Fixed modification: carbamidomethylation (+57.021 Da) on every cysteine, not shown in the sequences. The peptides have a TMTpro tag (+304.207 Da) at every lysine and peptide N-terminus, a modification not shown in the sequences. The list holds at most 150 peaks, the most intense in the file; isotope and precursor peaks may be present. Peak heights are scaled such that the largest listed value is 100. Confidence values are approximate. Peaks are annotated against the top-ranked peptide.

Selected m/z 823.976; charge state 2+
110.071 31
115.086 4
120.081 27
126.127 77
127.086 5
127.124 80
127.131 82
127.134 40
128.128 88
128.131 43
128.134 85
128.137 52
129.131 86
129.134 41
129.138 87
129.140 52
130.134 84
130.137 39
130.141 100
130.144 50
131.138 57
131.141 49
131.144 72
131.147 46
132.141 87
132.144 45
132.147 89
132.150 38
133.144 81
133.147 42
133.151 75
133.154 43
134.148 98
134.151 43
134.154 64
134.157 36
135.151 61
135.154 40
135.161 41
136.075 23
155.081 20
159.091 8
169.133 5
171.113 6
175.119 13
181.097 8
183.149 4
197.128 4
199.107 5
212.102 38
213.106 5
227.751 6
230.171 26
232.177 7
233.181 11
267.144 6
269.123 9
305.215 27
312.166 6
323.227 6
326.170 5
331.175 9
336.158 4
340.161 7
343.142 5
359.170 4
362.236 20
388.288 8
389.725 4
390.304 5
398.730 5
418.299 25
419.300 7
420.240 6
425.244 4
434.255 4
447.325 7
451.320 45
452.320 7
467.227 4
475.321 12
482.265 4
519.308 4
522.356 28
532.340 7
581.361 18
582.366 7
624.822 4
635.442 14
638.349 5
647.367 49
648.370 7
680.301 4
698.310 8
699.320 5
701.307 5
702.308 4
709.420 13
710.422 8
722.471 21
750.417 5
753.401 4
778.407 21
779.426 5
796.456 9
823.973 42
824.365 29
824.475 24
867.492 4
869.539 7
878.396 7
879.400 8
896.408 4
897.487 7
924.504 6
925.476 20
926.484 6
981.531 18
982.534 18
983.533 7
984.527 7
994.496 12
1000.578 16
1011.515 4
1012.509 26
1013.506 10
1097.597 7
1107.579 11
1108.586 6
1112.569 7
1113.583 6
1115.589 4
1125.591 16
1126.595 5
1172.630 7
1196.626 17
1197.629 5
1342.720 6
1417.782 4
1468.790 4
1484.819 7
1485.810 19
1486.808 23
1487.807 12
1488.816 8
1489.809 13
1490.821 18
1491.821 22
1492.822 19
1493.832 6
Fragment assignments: y1 +K = 451.320 | y2 +A = 522.356 | y3 +L = 635.442 | y4 +S = 722.471 | y5 +F = 869.539 | y6 +M = 1000.578 | y8 +GD = 1172.630 | b1 +G = 362.236 | b2 +L = 475.321 | b3 +G = 532.340 | b4 +D = 647.367 | b5 +M = 778.407 | b6 +F = 925.476 | b7 +S = 1012.509 | b8 +L = 1125.591 | b9 +A = 1196.626 | y7-H2O = 1097.597 | b7-H2O = 994.496 | b8-H2O = 1107.579 | a2 = 447.325 | a5 = 750.417 | a6 = 897.487 | prec++ = 823.973 | imm(F) = 120.081 | whole tag = 305.215 | reporter = 126.127 | reporter = 127.124 | reporter = 127.131 | reporter = 127.134 | reporter = 128.128 | reporter = 128.131 | reporter = 128.134 | reporter = 128.137 | reporter = 129.131 | reporter = 129.134 | reporter = 129.138 | reporter = 129.140 | reporter = 130.134 | reporter = 130.137 | reporter = 130.141 | reporter = 130.144 | reporter = 131.138 | reporter = 131.141 | reporter = 131.144 | reporter = 131.147 | reporter = 132.141 | reporter = 132.144 | reporter = 132.147 | reporter = 132.150 | reporter = 133.144 | reporter = 133.147 | reporter = 133.151 | reporter = 133.154 | reporter = 134.148 | reporter = 134.151 | reporter = 134.154 | reporter = 134.157 | reporter = 135.151 | reporter = 135.154 | reporter = 135.161 | y1 iso1 = 452.320 | b4 iso1 = 648.370 | prec++ iso1 = 824.475 | b6 iso1 = 926.484 | b7 iso1 = 1013.506 | b8-H2O iso1 = 1108.586 | b8 iso1 = 1126.595 | b9 iso1 = 1197.629
Suggested sequence: GLGDMFSLAK (99%)
Modified residues: only the fixed ones
Formula: C62[13C]14H125N13[15N]4O20S
Calculated mass: 1645.9359 Da
Bonds covered: 9 of 9
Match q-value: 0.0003
Taxon: Homo sapiens

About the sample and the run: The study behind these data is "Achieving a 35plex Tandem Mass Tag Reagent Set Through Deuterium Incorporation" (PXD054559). The sample originates from Homo sapiens. Conditions of this sample: material: cells. The proteins underwent trypsin digestion. The spectra were recorded with HCD fragmentation.